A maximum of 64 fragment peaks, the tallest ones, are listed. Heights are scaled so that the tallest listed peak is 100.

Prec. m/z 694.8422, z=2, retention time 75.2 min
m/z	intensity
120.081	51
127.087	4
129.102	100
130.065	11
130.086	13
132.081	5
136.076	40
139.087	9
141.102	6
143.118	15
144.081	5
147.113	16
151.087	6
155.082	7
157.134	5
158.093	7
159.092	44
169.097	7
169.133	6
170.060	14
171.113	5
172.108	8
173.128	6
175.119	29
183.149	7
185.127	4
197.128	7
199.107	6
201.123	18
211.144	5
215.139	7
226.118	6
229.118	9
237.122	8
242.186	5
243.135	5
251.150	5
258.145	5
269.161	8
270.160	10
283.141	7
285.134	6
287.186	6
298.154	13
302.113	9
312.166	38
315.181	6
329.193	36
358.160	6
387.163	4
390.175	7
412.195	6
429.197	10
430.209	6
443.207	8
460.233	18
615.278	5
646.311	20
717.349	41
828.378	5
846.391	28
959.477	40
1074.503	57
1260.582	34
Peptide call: KWDLEAWMPGR
Chance of being right: 99%
Chemical formula: C64H93N17O16S; Precursor error: -0.6 ppm; Backbone bonds with an ion: 9 of 10; Source protein: Serine--tRNA ligase (serS, Q73KB2); Precursor neutral mass: 1387.670 Da; Stretches of unproven order: P9-G10
Fragment assignments:
127.087	PG-CO internal
155.082	PG internal
158.093	y1-NH3
159.092	W immonium
175.119	y1
201.123	DL-CO internal
215.139	LE-CO internal
229.118	DL internal
243.135	LE internal
287.186	a2
298.154	b2-NH3
302.113	WD internal
312.166	y3-NH3
315.181	b2
329.193	y3
358.160	DLE internal
412.195	b3-H2O
429.197	DLEA internal
430.209	b3
443.207	y4-NH3
460.233	y4
646.311	y5
717.349	y6
828.378	y7-H2O
846.391	y7
959.477	y8
1074.503	y9
1260.582	y10

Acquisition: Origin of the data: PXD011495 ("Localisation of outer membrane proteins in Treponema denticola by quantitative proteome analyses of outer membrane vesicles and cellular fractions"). The sample is from Treponema denticola ATCC 35405. Digested with trypsin. Which instrument? Q Exactive.